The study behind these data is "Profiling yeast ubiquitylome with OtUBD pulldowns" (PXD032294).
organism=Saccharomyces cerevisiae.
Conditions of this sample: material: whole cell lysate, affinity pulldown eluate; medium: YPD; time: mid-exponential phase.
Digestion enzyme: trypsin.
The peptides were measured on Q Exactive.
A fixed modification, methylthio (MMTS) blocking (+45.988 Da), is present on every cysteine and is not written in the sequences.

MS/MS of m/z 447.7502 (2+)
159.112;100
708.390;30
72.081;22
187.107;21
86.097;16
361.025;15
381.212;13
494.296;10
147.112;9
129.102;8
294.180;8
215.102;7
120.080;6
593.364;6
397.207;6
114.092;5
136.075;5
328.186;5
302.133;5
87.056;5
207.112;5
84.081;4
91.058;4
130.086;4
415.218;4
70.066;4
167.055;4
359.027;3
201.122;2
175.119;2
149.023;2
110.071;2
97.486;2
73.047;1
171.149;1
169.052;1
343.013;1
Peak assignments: 147.112 [y1], 294.180 [y2], 381.212 [y3], 494.296 [y4], 593.364 [y5], 708.390 [y6], 187.107 [b2], 302.133 [b3], 129.102 [y1-H2O], 130.086 [y1-NH3], 159.112 [a2], 201.122 [internal LS], 215.102 [internal VD], 328.186 [internal DVL], 415.218 [internal DVLS], 72.081 [imm V], 84.081 [imm K-NH3], 86.097 [imm L/I], 120.080 [imm F]
Best hit: SVDVLSFK (confidence 0.99)
Mods: none; Formula: C41H67N9O13; Matched intensity: 80%; Cleavages seen: 6 of 7; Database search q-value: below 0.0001; Observed mass: 893.486 Da; Order not shown by the fragments: S1-V2